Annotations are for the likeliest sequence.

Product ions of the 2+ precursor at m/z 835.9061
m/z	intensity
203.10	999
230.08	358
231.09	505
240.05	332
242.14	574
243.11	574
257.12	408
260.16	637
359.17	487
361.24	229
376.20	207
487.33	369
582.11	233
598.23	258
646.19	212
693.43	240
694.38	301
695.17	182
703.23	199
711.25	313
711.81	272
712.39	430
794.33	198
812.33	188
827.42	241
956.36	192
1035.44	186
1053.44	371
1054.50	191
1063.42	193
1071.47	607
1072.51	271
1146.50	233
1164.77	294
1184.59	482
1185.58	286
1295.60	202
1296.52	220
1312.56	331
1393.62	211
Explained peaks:
y2	260.16
y3	361.24
y6	712.39
y7	827.42
y8	956.36
y9	1071.47
y10	1184.59
y11	1312.56
b2	231.09
b3	359.17
b4	487.33
y2-H2O	242.14
y2-NH3	243.11
y6-H2O	694.38
y11-NH3	1295.60
y12-H2O++	711.81
b12-H2O	1393.62
a2	203.10
y9 isotope	1072.51
y10 isotope	1185.58
Best match: VMQQIDEDHTLTQL
Estimated confidence: 99%
Alternatives: -
Modified residues: none
Calculated mass: 1669.7981 Da
Explained intensity: 62%
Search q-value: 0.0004
Observed mass: 1669.798 Da
Cleavage: one end was not made by the enzyme

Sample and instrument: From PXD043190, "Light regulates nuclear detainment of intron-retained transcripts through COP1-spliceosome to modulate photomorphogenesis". Organism of origin: Arabidopsis thaliana. Experimental condition: genotype: DCS6 overexpression (YFP tag); treatment: immunoprecipitation bait DCS6 (YFP tag). Proteolysis was carried out with trypsin. Instrument used: Orbitrap Fusion. Fragmentation used: HCD. Fragment masses are of low resolution, good to about 0.5 m/z.